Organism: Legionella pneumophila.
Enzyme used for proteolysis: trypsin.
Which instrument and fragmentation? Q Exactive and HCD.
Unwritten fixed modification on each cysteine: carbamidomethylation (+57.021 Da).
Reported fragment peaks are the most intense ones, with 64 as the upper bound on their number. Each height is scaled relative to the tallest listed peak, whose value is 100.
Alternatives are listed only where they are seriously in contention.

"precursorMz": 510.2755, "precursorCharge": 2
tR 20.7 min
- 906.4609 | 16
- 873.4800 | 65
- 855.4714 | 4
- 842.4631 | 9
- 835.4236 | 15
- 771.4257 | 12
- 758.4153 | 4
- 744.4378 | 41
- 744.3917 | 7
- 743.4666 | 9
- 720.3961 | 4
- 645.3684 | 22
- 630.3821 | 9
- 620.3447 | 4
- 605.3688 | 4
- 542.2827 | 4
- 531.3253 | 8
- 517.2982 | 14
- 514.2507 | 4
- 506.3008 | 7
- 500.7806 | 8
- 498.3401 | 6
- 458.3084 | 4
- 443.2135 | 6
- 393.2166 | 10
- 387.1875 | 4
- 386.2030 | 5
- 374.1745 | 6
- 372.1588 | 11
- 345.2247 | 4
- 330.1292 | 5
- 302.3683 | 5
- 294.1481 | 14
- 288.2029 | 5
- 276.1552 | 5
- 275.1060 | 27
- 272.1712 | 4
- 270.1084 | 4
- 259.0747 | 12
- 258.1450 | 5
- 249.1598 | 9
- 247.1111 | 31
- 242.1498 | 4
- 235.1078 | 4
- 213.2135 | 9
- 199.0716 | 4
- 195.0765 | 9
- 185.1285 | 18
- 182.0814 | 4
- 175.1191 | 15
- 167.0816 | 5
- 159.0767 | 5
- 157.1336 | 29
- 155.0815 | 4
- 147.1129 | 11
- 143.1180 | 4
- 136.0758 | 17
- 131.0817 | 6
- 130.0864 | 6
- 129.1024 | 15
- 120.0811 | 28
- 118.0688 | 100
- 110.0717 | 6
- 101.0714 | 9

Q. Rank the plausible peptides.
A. IADDVLVM[Oxidation]K
Confidence: 99%

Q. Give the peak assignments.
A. a2 157.13; b2 185.13; y8 906.46; y1-H2O 129.10; y7 835.42; y2 294.15; y7-CH4SO 771.43; y1 147.11; y3 393.22; y8-CH4SO 842.46; y4 506.30; y1-NH3 130.09; y6 720.40; y5 605.37; b5 514.25

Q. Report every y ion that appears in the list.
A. y1, y2, y3, y4, y5, y6, y7 and y8.

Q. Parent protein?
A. ABC-type dipeptide transporter (JBJ86_09200, A0AAN5T0W8), residues 565 to 573 (other genes whose proteins hold it: 5).